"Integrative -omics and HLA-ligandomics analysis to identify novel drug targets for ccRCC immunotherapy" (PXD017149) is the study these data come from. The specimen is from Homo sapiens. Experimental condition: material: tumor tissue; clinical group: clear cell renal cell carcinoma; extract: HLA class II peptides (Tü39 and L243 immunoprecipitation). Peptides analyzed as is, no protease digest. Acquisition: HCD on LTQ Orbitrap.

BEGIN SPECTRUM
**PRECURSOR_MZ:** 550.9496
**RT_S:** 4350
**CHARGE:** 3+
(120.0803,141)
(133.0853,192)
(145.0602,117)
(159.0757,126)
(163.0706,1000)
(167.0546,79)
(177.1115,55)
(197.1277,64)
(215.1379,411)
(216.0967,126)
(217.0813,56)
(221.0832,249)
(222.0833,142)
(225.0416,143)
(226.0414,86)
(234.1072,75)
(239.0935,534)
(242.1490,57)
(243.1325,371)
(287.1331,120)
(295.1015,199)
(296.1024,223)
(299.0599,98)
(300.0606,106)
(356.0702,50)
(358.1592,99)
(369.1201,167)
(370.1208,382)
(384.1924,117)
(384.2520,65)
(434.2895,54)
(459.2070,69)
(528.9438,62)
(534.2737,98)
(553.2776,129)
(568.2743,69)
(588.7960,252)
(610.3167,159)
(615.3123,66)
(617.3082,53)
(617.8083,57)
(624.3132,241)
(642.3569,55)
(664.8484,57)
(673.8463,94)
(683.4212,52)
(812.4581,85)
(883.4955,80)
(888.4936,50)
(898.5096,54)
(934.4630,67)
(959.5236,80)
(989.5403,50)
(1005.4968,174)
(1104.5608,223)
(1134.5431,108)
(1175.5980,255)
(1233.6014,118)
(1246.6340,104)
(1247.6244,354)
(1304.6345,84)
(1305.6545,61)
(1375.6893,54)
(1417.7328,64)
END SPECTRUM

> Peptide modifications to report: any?
None.

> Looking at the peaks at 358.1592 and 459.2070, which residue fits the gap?
The separation is 101.0478, consistent with threonine (T) at residue mass 101.0477.

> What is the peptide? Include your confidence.
IEDTFETLRAAVAASG - 99%

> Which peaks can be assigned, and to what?
y2	163.07
y3	234.11
b2	243.13
b3	358.16
b4	459.21
b9++	553.28
b10++	588.80
b11	1247.62
b11++	624.31
b12++	673.85
b13	1417.73
y2-H2O	145.06
y3-H2O	216.10
y4-H2O	287.13
y10-H2O	898.51
y12-NH3	1175.60
b11-H2O++	615.31
b12-H2O++	664.85
a2	215.14
int AS	159.08
int DT	217.08
int AAV	242.15
immonium F	120.08

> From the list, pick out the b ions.
b2, b3, b4, b9, b10, b11, b12 and b13.

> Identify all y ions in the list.
y2 and y3.